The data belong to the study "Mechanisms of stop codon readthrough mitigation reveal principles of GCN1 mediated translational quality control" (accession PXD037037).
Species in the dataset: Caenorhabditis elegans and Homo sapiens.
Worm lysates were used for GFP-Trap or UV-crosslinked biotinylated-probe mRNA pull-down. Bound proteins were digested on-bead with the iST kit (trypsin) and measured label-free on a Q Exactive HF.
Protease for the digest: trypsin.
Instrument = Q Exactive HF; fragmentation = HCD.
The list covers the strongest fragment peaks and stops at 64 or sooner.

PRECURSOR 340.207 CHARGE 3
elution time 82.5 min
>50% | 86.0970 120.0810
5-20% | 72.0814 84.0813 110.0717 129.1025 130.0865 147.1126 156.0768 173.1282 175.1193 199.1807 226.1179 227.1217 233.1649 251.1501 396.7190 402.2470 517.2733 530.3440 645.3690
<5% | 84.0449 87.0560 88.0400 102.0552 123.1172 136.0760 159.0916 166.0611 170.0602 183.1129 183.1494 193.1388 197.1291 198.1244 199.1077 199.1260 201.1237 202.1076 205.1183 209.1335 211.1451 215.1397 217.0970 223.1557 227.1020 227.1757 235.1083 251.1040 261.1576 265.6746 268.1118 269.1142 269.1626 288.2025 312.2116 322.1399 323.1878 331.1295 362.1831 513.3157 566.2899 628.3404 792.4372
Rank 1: LLFDNLRK, almost certain, 98%
Modifications: none | Chemical formula: C47H79N13O12 | Calculated monoisotopic mass: 1017.5971 Da | Share of listed intensity explained: 60% | Bonds covered: 4 of 7 | Precursor neutral mass: 1017.599 Da
Ion assignments: 84.0813: immonium K-NH3; 86.0970: immonium L/I; 87.0560: immonium N; 88.0400: immonium D; 120.0810: immonium F; 129.1025: y1-H2O; 130.0865: y1-NH3; 147.1126: y1; 199.1807: a2; 227.1757: b2; 233.1649: LF-CO internal; 261.1576: LF internal; 265.6746: y4++; 323.1878: y5++; 396.7190: y6++; 513.3157: y4-NH3; 530.3440: y4; 628.3404: y5-NH3; 645.3690: y5; 792.4372: y6